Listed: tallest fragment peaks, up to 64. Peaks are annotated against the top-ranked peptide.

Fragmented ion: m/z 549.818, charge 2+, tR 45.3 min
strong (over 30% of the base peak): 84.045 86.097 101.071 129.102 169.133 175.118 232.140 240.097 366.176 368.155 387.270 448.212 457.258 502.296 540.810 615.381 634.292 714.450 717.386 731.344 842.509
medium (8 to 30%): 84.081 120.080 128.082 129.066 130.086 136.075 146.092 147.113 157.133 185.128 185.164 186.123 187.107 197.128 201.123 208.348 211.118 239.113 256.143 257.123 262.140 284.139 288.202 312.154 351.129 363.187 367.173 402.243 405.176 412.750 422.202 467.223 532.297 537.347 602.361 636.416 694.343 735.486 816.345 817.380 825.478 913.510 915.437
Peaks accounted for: 84.045 -> immonium Q-NH3; 86.097 -> immonium L/I; 101.071 -> a1; 175.118 -> y1; 239.113 -> b2-H2O; 240.097 -> b2-NH3; 257.123 -> b2; 288.202 -> y2; 367.173 -> b3-H2O; 368.155 -> b3-NH3; 387.270 -> y3; 412.750 -> y7-H2O^2; 467.223 -> b4-NH3; 502.296 -> y4; 540.810 -> precursor-H2O^2; 615.381 -> y5; 694.343 -> b6-H2O; 714.450 -> y6; 825.478 -> y7-NH3; 842.509 -> y7
Top hit: QQQVLDVIR
Assignment confidence: near certain
PTMs: none | Bonds covered: 7 of 8 | Protein: LexA repressor (lexA, A0A9R0NUL1) | Position in protein: 37-45 | Species: Amycolatopsis mediterranei | Precursor neutral mass: 1097.621 Da | Order not fixed by the main ion series: none
Likely also present: TGDKLEGDVPWTDGR (3+), giving 232.140 -> y2; 448.212 -> y4; 634.292 -> y5; 731.344 -> y6; 915.437 -> b9

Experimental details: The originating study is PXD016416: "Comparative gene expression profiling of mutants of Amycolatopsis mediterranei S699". Sample source (organism): Amycolatopsis mediterranei S699. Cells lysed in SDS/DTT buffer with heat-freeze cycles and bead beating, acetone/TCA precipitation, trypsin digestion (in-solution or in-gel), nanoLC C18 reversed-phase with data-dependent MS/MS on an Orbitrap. Recorded for this sample: material: cells. The peptides come from proteins digested with trypsin. Measured on Q Exactive.